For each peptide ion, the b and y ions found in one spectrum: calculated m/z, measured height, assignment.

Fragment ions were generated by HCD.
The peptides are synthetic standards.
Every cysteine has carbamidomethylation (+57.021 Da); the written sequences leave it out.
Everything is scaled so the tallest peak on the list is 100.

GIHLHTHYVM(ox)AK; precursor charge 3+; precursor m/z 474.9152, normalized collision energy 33
147.113	43	y1
171.113	17	b2
218.150	25	y2
308.172	66	b3
314.162	9	y5^2+
330.185	4	b6^2+
365.185	25	y3
382.692	40	y6^2+
398.714	18	b7^2+
421.256	19	b4
433.215	21	y7^2+
464.254	32	y4
480.246	33	b8^2+
501.745	34	y8^2+
529.780	14	b9^2+
558.287	43	y9^2+
603.298	9	b10^2+
626.816	57	y10^2+
627.317	100	y5
659.362	9	b6
764.376	27	y6
796.421	8	b7
865.424	19	y7
1002.483	14	y8

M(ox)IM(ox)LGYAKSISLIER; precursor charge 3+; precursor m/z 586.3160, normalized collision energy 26
175.119	4	y1
261.127	19	b2
304.162	3	y2
309.184	2	y5^2+
408.162	12	b3
417.246	11	y3
508.809	5	y9^2+
514.251	9	b9^2+
521.246	2	b4
530.330	8	y4
570.793	1	b10^2+
578.268	2	b5
590.340	7	y10^2+
614.309	2	b11^2+
617.362	57	y5
618.851	42	y11^2+
675.393	38	y12^2+
730.446	10	y6
741.331	4	b6
748.911	100	y13^2+
805.453	12	y14^2+
812.368	7	b7
817.478	28	y7
940.463	2	b8
945.573	3	y8
1016.610	1	y9
1027.495	2	b9

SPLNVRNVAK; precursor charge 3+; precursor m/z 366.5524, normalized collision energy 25
147.113	13	y1
159.113	1	y3^2+
185.092	10	b2
216.134	1	y4^2+
218.150	6	y2
294.185	1	y5^2+
298.176	1	b3
317.218	1	y3
343.719	4	y6^2+
391.219	3	b7^2+
400.741	27	y7^2+
412.219	1	b4
431.261	1	y4
440.754	3	b8^2+
457.283	100	y8^2+
476.272	1	b9^2+
505.809	65	y9^2+
587.362	2	y5
686.431	2	y6
781.432	1	b7
800.474	6	y7
880.500	1	b8
913.558	1	y8

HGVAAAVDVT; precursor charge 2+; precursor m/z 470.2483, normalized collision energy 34
110.071	14	H immonium
120.066	35	y1
195.088	15	b2
219.134	8	y2
254.137	3	b6^2+
294.156	19	b3
303.672	4	b7^2+
365.193	16	b4
436.230	31	b5
507.267	75	b6
606.336	19	b7
721.363	100	b8
820.431	4	b9

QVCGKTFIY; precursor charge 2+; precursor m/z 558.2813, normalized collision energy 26
182.081	100	y1
228.134	20	b2
295.165	18	y2
388.165	3	b3
411.202	6	b7^2+
467.744	12	b8^2+
494.252	2	y8^2+
573.281	1	b5
671.376	4	y5
674.329	1	b6
728.398	18	y6
821.397	14	b7
888.428	46	y7
934.482	16	b8
987.497	4	y8

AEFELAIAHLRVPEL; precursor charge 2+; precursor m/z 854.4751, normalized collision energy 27
132.102	2	y1
201.087	14	b2
261.145	1	y2
348.155	17	b3
358.197	60	y3
432.259	2	y7^2+
457.266	15	y4
467.777	2	y8^2+
477.198	29	b4
524.319	5	y9^2+
559.838	10	y10^2+
590.282	22	b5
613.367	37	y5
616.380	18	y11^2+
626.346	23	b11^2+
661.319	50	b6
675.880	26	b12^2+
680.901	12	y12^2+
724.406	6	b13^2+
726.451	35	y6
754.435	42	y13^2+
774.403	20	b7
788.928	30	b14^2+
818.956	4	y14^2+
863.510	72	y7
934.547	100	y8
982.499	15	b9
1047.631	53	y9
1095.583	16	b10
1118.668	59	y10
1231.752	20	y11
1251.684	15	b11
1350.753	44	b12
1360.795	8	y12
1507.863	3	y13

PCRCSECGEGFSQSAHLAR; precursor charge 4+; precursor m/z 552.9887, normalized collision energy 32
175.119	24	y1
246.156	21	y2
248.653	34	y4^2+
284.172	7	y5^2+
287.615	9	b4^2+
327.688	7	y6^2+
331.131	18	b5^2+
359.240	49	y3
395.652	33	b6^2+
435.233	46	y8^2+
475.668	33	b7^2+
496.299	75	y4
504.178	5	b8^2+
508.767	7	y9^2+
537.278	63	y10^2+
567.336	41	y5
568.700	33	b9^2+
597.210	69	b10^2+
630.310	61	y12^2+
651.288	6	y17^3+
654.368	100	y6
670.744	31	b11^2+
704.632	29	y18^3+
710.325	23	y13^2+
782.427	32	y7
790.297	45	b6
869.459	46	y8
1073.549	7	y10
1193.413	6	b10

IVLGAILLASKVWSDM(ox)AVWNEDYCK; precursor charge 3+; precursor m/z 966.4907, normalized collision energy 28
147.113	7	y1
213.160	77	b2
307.143	20	y2
326.244	12	b3
383.265	13	b4
454.302	62	b5
470.207	21	y3
567.386	45	b6
585.234	20	y4
680.471	38	b7
714.276	11	y5
828.319	36	y6
857.484	6	b16^2+
860.343	5	y13^2+
864.592	10	b9
893.003	7	b17^2+
973.924	9	y15^2+
1014.399	100	y7
1017.440	32	y16^2+
1052.959	47	y17^2+
1109.501	46	y18^2+
1113.467	22	y8
1166.043	53	y19^2+
1178.787	17	b12
1184.504	18	y9
1222.585	22	y20^2+
1258.103	10	y21^2+
1286.614	31	y22^2+
1331.539	9	y10
1343.156	37	y23^2+
1364.866	9	b13
1446.566	6	y11
1533.599	14	y12
1719.678	8	y13

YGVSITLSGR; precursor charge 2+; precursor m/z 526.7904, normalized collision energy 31
175.119	3	y1
221.092	37	b2
232.140	2	y2
319.172	8	y3
320.160	11	b3
323.698	1	y6^2+
407.193	14	b4
416.748	2	y8^2+
432.257	14	y4
520.277	2	b5
533.304	100	y5
621.324	1	b6
646.388	38	y6
733.420	78	y7
734.408	18	b7
832.489	10	y8
889.510	17	y9

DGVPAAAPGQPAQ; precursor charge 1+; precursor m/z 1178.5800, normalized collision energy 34
147.076	17	y1
218.114	12	y2
272.124	3	b3
315.166	100	y3
369.177	5	b4
440.214	4	b5
443.225	5	y4
500.246	2	y5
511.251	10	b6
582.288	20	b7
597.299	70	y6
668.336	12	y7
679.341	1	b8
736.362	1	b9
739.373	1	y8
864.421	3	b10
907.463	4	y10

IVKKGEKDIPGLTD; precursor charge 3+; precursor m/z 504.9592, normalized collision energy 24
134.045	28	y1
213.160	7	b2
235.092	66	y2
328.211	1	b6^2+
341.255	1	b3
348.177	1	y3
392.258	1	b7^2+
405.198	1	y4
449.771	2	b8^2+
469.350	1	b4
502.251	6	y5
506.314	12	b9^2+
554.840	2	b10^2+
583.351	23	b11^2+
586.812	1	y11^2+
615.335	1	y6
639.893	100	b12^2+
650.859	5	y12^2+
655.414	1	b6
690.417	28	b13^2+
700.393	3	y13^2+
783.509	1	b7
898.536	1	b8
1011.620	1	b9
1165.694	1	b11

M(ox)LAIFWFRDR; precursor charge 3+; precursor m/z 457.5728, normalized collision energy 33
175.119	67	y1
261.127	8	b2
290.146	4	y2
297.161	6	y4^2+
332.164	4	b3
390.201	18	y5^2+
463.735	46	y6^2+
520.277	32	y7^2+
555.796	100	y8^2+
612.338	29	y9^2+
926.463	5	y6